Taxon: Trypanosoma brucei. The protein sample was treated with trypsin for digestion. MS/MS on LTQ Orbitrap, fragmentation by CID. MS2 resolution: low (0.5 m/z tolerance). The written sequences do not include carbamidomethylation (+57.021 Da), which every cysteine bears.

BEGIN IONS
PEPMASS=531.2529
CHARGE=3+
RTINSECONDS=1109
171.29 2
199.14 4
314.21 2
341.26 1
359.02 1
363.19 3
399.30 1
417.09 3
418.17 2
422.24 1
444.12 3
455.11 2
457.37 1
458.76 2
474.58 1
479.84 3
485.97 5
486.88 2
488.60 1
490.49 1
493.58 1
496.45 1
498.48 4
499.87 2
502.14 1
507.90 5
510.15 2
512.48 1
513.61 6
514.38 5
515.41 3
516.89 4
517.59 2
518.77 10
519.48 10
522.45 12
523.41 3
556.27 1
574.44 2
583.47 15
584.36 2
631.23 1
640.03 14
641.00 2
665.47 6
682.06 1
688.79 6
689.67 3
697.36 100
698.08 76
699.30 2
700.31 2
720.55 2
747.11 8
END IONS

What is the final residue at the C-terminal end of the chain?
R (arginine).

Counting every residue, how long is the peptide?
Number of residues: 14.

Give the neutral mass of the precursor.
Take the m/z, subtract 1.00728, multiply what remains by 3, and you get 1590.737 Da.

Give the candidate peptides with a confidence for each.
* VVDLEGM(+15.99)NEGDKNR (prob. 99%)

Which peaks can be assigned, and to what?
a2 = 171.29 | b2 = 199.14 | b3 = 314.21 | y9^2 = 518.77 | y10^2 = 583.47 | y11^2 = 640.03 | y12^2 = 697.36 | y13^2 = 747.11

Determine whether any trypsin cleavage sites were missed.
Missed cleavages: 1; C-terminal to K12.

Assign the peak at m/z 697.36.
Peak m/z 697.36 -> y12^2: the last 12 residues (DLEGMNEGDKNR), charge 2+.

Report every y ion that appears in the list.
y9, y10, y11, y12 and y13.

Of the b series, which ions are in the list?
b2 and b3.